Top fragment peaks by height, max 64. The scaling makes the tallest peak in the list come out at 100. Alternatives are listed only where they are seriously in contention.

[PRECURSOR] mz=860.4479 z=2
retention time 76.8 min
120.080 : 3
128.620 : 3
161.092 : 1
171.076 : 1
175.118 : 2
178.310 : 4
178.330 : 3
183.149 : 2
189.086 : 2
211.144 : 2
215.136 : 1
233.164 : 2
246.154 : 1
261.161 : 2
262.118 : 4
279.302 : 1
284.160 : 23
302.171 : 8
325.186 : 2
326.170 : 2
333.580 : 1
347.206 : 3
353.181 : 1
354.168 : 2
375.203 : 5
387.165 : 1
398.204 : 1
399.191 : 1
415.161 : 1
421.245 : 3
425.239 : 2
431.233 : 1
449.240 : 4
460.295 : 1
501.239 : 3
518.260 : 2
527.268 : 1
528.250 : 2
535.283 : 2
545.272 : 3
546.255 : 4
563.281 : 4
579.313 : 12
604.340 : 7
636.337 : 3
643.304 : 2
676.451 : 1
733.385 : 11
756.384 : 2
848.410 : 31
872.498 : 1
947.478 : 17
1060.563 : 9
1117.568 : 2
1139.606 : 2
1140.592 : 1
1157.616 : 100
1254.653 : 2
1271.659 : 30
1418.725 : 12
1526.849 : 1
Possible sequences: {"STLFNPLVDEGSLTAR": "99%"}
Mods: none | Cleavages seen: 12 of 15 | Stretches of unproven order: S1-T2, G11-L13
Fragment matches: 120.080 -> Imm-F, 161.092 -> a2, 171.076 -> b2-H2O, 175.118 -> y1, 183.149 -> int PL-CO, 189.086 -> b2, 211.144 -> int PL, 233.164 -> int LF-CO, 246.154 -> y2, 261.161 -> int LF, 262.118 -> int FN, 284.160 -> b3-H2O, 302.171 -> b3, 325.186 -> int NPL, 347.206 -> y3, 375.203 -> int LFN, 421.245 -> a4, 425.239 -> int PLVD, 431.233 -> b4-H2O, 449.240 -> b4, 535.283 -> a5, 545.272 -> b5-H2O, 546.255 -> b5-NH3, 563.281 -> b5, 579.313 -> y11++, 604.340 -> y6, 636.337 -> y12++, 643.304 -> b6-NH3, 733.385 -> y7, 756.384 -> b7-NH3, 848.410 -> y8, 872.498 -> b8, 947.478 -> y9, 1060.563 -> y10, 1139.606 -> y11-H2O, 1140.592 -> y11-NH3, 1157.616 -> y11, 1271.659 -> y12, 1418.725 -> y13

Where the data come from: The study covers Yarrowia lipolytica and Rhodotorula toruloides. Experimental condition: strain: IFO0880; material: cells; method: label-free data-dependent acquisition, Orbitrap Fusion Lumos. For digestion, trypsin was used. For these spectra the fragmentation method was HCD.